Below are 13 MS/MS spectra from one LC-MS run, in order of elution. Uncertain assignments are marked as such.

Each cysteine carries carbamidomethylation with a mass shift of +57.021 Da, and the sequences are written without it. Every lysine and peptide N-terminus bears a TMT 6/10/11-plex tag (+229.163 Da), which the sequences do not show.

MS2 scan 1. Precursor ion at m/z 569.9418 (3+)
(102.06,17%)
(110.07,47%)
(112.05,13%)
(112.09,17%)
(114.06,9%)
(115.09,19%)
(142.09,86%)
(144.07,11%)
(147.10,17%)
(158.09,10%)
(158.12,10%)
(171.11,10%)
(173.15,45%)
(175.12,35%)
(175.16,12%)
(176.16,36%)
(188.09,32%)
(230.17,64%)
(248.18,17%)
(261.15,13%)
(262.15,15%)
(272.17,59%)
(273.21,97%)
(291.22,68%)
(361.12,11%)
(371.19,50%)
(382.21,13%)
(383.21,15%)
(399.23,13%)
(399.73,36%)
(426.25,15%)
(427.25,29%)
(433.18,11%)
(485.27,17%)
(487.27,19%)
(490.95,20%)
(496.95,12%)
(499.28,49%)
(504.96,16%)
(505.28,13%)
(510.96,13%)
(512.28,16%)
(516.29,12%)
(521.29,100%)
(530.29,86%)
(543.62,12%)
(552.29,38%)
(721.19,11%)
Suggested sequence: no peptide assigned
Neutral mass: 1706.804 Da

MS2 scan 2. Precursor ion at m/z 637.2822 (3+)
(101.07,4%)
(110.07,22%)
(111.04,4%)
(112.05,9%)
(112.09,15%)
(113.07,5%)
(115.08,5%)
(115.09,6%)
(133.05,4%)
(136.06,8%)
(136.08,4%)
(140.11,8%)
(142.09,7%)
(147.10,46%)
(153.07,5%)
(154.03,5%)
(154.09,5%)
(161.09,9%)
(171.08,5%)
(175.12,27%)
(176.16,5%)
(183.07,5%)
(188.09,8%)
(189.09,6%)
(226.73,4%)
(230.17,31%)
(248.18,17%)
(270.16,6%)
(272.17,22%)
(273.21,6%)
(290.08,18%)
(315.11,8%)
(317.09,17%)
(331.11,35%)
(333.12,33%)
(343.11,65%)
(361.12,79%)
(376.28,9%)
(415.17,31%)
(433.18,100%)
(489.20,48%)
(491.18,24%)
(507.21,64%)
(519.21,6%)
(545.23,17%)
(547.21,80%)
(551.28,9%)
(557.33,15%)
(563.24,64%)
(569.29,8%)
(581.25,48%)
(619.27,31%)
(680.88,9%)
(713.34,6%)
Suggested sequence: unidentified
Neutral mass: 1908.825 Da

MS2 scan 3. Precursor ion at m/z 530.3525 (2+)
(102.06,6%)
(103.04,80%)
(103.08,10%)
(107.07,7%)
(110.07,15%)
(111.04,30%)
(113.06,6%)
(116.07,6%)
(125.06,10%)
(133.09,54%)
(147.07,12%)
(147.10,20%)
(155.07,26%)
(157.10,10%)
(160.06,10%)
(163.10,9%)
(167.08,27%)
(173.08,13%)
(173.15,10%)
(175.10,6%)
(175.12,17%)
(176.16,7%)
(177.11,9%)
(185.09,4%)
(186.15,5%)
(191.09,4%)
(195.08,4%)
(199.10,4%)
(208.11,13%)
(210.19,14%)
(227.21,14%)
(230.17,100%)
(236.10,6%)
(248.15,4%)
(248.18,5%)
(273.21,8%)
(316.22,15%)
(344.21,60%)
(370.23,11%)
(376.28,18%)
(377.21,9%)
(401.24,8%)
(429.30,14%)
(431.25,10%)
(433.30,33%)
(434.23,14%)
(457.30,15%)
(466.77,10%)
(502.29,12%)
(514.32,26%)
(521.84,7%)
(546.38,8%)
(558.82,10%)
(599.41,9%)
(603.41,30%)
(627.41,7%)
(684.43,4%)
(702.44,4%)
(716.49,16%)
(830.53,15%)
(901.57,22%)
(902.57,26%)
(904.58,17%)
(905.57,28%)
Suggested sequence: AVGGLGK (prob. 25%); or something else (prob. 75%)
Neutral mass: 1058.690 Da
Labelled peaks:
- 230.17: whole tag
- 433.30: y2
- 603.41: y4
- 514.32: b4
- 376.28: y1
- 457.30: b3
- 429.30: a3
- 599.41: a5
- 546.38: y3
- 273.21: a1
- 627.41: b5
- 521.84: prec-NH3++
- 684.43: b6

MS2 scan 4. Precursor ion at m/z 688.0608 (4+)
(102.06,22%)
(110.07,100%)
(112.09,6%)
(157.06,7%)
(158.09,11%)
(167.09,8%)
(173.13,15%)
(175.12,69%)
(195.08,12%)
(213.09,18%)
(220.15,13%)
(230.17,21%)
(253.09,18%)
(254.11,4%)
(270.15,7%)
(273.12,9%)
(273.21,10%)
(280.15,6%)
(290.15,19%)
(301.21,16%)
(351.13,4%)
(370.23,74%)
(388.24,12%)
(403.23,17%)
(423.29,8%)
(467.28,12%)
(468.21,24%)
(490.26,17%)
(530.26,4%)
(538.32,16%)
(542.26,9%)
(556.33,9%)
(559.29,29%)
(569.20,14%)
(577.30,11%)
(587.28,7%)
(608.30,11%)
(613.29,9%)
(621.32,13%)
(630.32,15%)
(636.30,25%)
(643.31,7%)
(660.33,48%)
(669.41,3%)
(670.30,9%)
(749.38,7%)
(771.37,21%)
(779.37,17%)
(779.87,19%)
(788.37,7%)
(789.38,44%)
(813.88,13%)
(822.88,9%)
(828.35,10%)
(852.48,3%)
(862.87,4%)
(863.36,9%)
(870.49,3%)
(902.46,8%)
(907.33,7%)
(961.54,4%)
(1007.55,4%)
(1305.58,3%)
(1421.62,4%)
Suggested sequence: no peptide assigned
Neutral mass: 2748.214 Da

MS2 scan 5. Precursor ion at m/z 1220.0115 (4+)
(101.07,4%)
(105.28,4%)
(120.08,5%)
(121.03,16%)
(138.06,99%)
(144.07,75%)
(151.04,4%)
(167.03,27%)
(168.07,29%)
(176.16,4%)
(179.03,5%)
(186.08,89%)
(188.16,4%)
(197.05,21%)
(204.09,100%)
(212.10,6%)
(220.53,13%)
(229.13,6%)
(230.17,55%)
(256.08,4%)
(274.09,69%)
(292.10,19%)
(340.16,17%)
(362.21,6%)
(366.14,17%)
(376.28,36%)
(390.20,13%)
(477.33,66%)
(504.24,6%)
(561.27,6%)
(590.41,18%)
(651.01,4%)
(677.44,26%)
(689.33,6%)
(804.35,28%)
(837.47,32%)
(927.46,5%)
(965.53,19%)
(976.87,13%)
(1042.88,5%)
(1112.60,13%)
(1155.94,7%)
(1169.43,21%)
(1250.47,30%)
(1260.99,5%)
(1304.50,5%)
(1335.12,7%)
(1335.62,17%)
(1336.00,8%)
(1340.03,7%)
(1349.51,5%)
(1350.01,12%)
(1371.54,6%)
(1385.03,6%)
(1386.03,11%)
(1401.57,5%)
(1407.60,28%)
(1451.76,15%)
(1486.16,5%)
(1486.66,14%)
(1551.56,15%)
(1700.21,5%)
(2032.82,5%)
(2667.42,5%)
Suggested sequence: unidentified
Neutral mass: 4876.017 Da

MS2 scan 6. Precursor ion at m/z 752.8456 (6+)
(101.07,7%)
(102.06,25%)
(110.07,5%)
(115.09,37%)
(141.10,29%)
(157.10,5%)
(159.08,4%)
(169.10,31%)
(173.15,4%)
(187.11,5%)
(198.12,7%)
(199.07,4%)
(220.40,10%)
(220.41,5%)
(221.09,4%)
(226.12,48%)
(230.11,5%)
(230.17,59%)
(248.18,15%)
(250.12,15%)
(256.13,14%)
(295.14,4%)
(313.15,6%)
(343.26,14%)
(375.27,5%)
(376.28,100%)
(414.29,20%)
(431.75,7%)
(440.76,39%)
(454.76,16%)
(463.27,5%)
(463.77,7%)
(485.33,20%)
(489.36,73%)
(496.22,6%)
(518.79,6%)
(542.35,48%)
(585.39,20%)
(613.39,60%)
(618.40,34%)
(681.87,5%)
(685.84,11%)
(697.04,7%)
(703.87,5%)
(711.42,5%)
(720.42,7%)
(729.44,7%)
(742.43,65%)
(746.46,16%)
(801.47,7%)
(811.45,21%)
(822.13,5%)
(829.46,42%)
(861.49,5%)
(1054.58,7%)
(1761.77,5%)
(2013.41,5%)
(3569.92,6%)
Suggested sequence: no reliable match
Neutral mass: 4511.030 Da

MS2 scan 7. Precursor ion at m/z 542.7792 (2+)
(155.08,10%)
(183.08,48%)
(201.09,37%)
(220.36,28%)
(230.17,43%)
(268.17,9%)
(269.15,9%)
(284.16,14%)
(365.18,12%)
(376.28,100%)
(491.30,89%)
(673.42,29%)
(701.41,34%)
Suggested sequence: no confident match
Neutral mass: 1083.544 Da

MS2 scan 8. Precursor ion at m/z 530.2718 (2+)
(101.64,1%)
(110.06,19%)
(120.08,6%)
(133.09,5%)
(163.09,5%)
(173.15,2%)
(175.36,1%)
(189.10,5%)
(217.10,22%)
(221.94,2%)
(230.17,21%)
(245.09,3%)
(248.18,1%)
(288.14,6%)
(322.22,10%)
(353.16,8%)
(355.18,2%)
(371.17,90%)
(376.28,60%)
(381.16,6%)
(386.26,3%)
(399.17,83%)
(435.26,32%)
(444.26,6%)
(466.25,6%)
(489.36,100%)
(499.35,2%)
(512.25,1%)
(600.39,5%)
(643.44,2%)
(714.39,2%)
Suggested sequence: no confident match
Neutral mass: 1058.529 Da

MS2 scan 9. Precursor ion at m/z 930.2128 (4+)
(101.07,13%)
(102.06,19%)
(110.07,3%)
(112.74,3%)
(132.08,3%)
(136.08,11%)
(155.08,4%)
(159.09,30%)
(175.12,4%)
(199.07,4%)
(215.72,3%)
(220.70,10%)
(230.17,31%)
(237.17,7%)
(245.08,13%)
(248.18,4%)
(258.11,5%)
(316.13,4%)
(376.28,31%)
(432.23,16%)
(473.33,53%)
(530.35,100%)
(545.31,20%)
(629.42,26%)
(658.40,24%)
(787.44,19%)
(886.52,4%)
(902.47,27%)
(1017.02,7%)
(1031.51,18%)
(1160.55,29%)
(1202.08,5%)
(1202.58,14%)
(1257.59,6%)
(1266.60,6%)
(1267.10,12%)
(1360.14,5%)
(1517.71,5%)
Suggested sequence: DSLLPLQDT(+79.97)AYRY(+79.97)PGFM(+15.99)PQAHPGLGGGPK (prob. 20%); or DSLLPLQDT(+79.97)AY(+79.97)RYPGFM(+15.99)PQAHPGLGGGPK (prob. 20%); or DSLLPLQDTAY(+79.97)RY(+79.97)PGFM(+15.99)PQAHPGLGGGPK (prob. 20%); or something else (prob. 40%)
The site of the modification is ambiguous.
Neutral mass: 3716.822 Da
Labelled peaks (top candidate):
- 530.35: y3
- 473.33: y2
- 230.17: whole tag
- 376.28: y1
- 658.40: b4
- 545.31: b3
- 432.23: b2
- 101.07: immonium Q
- 136.08: immonium Y
- 237.17: y2++
- 155.08: PG internal
- 110.07: immonium H

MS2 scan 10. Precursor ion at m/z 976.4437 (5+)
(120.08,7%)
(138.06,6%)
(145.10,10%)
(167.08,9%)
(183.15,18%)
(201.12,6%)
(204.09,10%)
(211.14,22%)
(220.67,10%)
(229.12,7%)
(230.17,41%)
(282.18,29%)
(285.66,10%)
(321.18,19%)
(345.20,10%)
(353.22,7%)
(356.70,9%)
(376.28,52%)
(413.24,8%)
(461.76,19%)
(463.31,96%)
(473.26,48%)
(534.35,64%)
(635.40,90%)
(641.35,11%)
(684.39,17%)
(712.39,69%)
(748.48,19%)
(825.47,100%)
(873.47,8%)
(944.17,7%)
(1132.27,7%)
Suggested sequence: not identified
Neutral mass: 4877.182 Da

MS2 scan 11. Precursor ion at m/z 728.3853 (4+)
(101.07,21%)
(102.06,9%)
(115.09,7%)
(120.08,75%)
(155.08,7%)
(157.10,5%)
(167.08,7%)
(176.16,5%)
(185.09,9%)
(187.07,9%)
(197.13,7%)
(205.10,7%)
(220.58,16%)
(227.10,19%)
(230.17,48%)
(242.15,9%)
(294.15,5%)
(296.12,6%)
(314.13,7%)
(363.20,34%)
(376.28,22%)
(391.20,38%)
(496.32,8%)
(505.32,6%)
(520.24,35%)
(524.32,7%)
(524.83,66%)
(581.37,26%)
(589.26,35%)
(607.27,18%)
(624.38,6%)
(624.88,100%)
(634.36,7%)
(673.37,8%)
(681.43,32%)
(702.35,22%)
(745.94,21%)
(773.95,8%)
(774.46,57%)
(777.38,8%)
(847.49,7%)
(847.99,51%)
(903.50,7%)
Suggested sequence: unassigned
Neutral mass: 2909.512 Da

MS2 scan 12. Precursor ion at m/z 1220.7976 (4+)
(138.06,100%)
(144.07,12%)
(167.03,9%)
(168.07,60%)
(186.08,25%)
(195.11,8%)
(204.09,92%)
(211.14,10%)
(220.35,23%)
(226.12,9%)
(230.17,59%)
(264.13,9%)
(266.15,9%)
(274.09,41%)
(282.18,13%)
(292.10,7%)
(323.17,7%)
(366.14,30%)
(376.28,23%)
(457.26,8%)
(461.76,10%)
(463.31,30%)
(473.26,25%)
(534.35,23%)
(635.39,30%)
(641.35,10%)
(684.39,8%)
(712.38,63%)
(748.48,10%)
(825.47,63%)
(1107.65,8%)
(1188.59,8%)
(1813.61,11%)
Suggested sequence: no peptide assigned
Neutral mass: 4879.161 Da

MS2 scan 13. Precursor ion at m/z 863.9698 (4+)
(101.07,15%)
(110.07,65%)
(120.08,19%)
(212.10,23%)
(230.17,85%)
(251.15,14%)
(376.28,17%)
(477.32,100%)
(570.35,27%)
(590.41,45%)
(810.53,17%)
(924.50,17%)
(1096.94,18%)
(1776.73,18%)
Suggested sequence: no confident match
Neutral mass: 3451.850 Da

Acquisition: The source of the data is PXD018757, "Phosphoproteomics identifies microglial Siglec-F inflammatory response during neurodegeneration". The material is from Mus musculus. Digestion was done with trypsin. Fragmentation | HCD.